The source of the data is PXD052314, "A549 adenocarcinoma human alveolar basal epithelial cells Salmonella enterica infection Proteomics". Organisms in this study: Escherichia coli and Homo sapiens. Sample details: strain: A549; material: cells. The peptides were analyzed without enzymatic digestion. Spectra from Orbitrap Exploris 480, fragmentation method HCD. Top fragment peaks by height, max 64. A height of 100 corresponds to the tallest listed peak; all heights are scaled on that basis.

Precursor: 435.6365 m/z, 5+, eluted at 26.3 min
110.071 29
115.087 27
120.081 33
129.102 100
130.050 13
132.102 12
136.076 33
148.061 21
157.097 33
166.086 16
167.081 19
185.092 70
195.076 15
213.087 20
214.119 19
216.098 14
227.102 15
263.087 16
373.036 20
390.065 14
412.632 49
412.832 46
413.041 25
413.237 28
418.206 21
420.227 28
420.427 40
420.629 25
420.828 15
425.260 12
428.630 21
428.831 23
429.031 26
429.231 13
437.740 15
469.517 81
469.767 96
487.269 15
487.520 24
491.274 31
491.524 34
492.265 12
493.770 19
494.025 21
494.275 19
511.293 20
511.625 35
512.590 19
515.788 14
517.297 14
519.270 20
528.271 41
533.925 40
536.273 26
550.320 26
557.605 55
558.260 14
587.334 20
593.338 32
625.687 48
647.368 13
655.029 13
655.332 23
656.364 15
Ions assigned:
110.071: immonium H
120.081: immonium F
132.102: y1+
136.076: immonium Y
185.092: a2+
195.076: b2-H2O+
213.087: b2+
412.632: y17^5
412.832: y17^5 isotope
425.260: y3+
429.231: y7-NH3++
437.740: y7++
517.297: y12+++
519.270: y8++
528.271: y4+
550.320: y13+++
593.338: y14+++
625.687: y15+++
647.368: y10++
656.364: y5+
ID: DPSPEVQKKKYAFKCHRL
Estimated confidence: 0.99
Modifications: none
Elemental formula: C98H156N28O26S
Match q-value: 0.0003
Protein match: Mitotic checkpoint protein BUB3 (BUB3, O43684)
Position in protein: 209-226
Species: Homo sapiens